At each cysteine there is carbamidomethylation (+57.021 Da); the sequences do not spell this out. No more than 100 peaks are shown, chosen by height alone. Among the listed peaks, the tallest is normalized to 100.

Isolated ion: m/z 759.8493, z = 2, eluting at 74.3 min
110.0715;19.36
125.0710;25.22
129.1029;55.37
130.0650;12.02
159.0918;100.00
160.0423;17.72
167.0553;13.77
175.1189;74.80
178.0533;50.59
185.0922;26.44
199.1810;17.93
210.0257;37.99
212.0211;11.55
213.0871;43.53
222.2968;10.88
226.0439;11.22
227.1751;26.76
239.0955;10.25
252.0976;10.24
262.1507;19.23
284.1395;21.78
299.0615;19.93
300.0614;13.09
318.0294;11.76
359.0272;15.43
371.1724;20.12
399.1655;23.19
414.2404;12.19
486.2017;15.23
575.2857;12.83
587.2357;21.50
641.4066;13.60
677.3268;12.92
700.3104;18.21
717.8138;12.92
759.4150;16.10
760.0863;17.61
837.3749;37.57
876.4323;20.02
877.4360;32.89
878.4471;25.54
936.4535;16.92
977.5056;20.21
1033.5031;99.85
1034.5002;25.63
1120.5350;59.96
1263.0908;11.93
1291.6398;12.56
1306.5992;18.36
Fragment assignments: 175.1189: y1 +R | 587.2357: y4 +CHD | 700.3104: y5 +I | 837.3749: y6 +H | 936.4535: y7 +V | 1033.5031: y8 +P | 1120.5350: y9 +S | 1306.5992: y10 +W | 213.0871: b2 +DP | 399.1655: b3 +W | 486.2017: b4 +S | 185.0922: a2 | 371.1724: a3 | 284.1395: int PW | 110.0715: immonium H | 159.0918: immonium W | 1034.5002: y8 13C
Match: DPWSPVHICHDR
Estimated confidence: 0.99
PTMs: only the fixed ones
Formula: C66H95N21O19S
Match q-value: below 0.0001
Protein match: Uncharacterized protein (LtaPh_1504100, A0A640KC04)
Residues: 391-402
Taxon: Leishmania tarentolae
Residues whose order the peaks leave open: D1-P2, C9-D11

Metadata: Species in the dataset: Leishmania tarentolae and Trypanosoma cruzi cruzi. Peptides were generated by digestion with trypsin. How were the spectra acquired? On Q Exactive, using HCD.